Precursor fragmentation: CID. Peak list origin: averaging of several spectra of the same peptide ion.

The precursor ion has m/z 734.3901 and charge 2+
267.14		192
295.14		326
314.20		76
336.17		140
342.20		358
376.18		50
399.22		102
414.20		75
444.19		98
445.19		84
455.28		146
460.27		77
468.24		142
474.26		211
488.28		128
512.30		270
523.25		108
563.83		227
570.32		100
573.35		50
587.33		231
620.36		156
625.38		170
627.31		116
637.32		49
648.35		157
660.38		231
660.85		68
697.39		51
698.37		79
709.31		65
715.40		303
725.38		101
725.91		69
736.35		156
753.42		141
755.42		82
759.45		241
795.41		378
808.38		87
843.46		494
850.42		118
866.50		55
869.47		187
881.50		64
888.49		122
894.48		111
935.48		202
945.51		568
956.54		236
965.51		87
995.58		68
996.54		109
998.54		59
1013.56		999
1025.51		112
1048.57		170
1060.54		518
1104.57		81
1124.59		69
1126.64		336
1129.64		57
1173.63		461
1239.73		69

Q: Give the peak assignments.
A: 460.27 [y4+]; 573.35 [y5+]; 660.38 [y6+]; 759.45 [y7+]; 888.49 [y8+]; 945.51 [y9+]; 1060.54 [y10+]; 1173.63 [y11+]; 660.85 [y12++]; 295.14 [b2+]; 523.25 [b4+]; 709.31 [b6+]; 808.38 [b7+]; 314.20 [y3-NH3+]; 267.14 [a2+]; 725.38 [prec-H2O++]; 376.18 [internal-FLD]

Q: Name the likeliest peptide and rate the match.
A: FFLDGEVSLEAIK
Certainty: 0.99
Not ruled out: none close

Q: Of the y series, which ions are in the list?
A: y4, y5, y6, y7, y8, y9, y10, y11 and y12.

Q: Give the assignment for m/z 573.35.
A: m/z 573.35 represents y5+, namely the last 5 residues (LEAIK), charge 1+.

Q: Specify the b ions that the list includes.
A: b2, b4, b6 and b7.